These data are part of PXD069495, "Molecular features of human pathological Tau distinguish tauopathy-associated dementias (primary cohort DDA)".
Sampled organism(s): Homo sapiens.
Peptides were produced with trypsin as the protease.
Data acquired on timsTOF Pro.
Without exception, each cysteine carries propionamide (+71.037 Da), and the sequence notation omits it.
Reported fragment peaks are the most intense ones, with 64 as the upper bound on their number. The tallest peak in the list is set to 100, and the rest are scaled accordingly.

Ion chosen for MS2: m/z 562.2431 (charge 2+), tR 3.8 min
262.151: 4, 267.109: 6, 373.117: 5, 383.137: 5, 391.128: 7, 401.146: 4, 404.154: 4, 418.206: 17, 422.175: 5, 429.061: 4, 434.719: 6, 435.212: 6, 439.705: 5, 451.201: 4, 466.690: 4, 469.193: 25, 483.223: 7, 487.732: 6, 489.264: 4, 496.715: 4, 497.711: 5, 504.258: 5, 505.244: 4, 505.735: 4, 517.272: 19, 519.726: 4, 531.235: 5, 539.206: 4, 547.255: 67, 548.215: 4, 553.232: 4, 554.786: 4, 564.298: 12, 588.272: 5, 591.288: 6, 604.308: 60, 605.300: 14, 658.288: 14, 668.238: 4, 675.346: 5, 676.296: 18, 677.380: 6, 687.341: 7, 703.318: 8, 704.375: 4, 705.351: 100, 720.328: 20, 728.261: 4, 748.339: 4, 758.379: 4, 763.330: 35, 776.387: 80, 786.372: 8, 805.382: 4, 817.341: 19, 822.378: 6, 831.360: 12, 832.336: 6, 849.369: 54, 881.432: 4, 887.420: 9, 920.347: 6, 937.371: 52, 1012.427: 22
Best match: SVCSEPCEK, probability 0.98
Calculated monoisotopic mass: 1122.4685 Da
Precursor error: +2.8 ppm
Intensity explained: 28%
Protein match: Metabotropic glutamate receptor 5 (GRM5, P41594)
Organism: Homo sapiens
Neutral mass: 1122.472 Da
Order not shown by the fragments: S1-V2, P6-K9
Peaks accounted for: int. CSE-H2O = 373.117, int. EPC-H2O = 383.137, int. CSE = 391.128, int. EPC = 401.146, y7^2+ = 469.193, y4 = 547.255, p-H2O^2+ = 553.232, y5-H2O = 658.288, y5 = 676.296, y6 = 763.330, y7-NH3 = 920.347, y7 = 937.371